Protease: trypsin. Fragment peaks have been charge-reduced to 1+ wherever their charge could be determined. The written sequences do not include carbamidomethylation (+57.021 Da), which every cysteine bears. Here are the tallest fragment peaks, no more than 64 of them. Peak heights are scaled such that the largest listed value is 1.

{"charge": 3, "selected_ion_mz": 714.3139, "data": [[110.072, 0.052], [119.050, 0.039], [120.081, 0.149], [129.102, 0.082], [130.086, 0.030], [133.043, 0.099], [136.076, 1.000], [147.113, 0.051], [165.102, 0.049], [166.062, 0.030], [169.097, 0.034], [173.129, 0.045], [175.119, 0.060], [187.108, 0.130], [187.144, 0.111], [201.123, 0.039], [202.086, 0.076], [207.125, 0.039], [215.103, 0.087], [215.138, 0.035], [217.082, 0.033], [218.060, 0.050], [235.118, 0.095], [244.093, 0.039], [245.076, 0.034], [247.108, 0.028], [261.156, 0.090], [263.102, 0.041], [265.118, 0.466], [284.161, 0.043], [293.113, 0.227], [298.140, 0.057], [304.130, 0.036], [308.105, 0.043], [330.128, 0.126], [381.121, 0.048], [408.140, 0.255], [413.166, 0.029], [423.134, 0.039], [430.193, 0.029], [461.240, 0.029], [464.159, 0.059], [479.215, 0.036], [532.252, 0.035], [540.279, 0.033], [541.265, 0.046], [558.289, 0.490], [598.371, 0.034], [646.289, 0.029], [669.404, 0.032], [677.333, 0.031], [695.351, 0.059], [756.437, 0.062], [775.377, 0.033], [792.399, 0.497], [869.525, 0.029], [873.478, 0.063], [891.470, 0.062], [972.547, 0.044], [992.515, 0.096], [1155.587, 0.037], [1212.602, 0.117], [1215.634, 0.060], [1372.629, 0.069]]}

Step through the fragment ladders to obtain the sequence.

Neutral precursor mass: 2139.920 Da, from m/z 714.3139 at charge 3+.

y-ion ladder, read starting at the C-terminus, from H2O plus a proton (19.018):
y1 147.113: +128.095 = K
y2 261.156: +114.043 = N
y4 461.240: +200.084 = a gap that fits A + E (order open)
y5 558.289: +97.049 = P
y6 695.351: +137.062 = H
y7 792.399: +97.048 = P
y8 891.470: +99.071 = V
y9 992.515: +101.045 = T
y10 1155.587: +163.072 = Y
y11 1212.602: +57.015 = G
y12 1372.629: +160.027 = C(+57.02)
Remainder from the last y ion to MH+: 768.30 = a gap (residues unknown)

b series (read from the N-terminus; start 1.007, a proton):
b2 293.113: +292.106 = a gap that fits E + Y (order open)
b3 408.140: +115.027 = D

Given the precursor mass, the b ion at 408.140 and the y ion at 1372.629 break bonds that are 361.17 apart: a gap (residues unknown)

Partial sequence: [292.106]D[361.17]CGYTVPHP[200.084]NK.

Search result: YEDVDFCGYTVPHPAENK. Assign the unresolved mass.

YE weighs 292.106, for the gap of 292.106.
VDF weighs 361.164, for the gap of 361.17.
AE weighs 200.080, for the gap of 200.084.
The whole peptide comes to 2139.921 Da, against 2139.920 measured.

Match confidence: 99%
Fragment annotation: 110.072 [Imm-H], 120.081 [Imm-F], 129.102 [y1-H2O], 130.086 [y1-NH3], 133.043 [Imm-C(cam)], 136.076 [Imm-Y], 147.113 [y1], 169.097 [int PA], 173.129 [int TV-CO], 187.108 [int DV-CO], 201.123 [int TV], 207.125 [int PH-CO], 215.103 [int DV], 217.082 [int ED-CO], 218.060 [int CG], 235.118 [int PH], 244.093 [int EN], 245.076 [int ED], 261.156 [y2], 263.102 [int DF], 265.118 [a2], 293.113 [b2], 298.140 [int PAE], 308.105 [int FC], 330.128 [int DVD], 381.121 [int CGY], 408.140 [b3], 423.134 [int DFC], 461.240 [y4], 532.252 [int PHPAE], 540.279 [y5-H2O], 541.265 [y5-NH3], 558.289 [y5], 646.289 [int PHPAEN], 677.333 [y6-H2O], 695.351 [y6], 775.377 [y7-NH3], 792.399 [y7], 891.470 [y8], 992.515 [y9], 1155.587 [y10], 1212.602 [y11], 1372.629 [y12]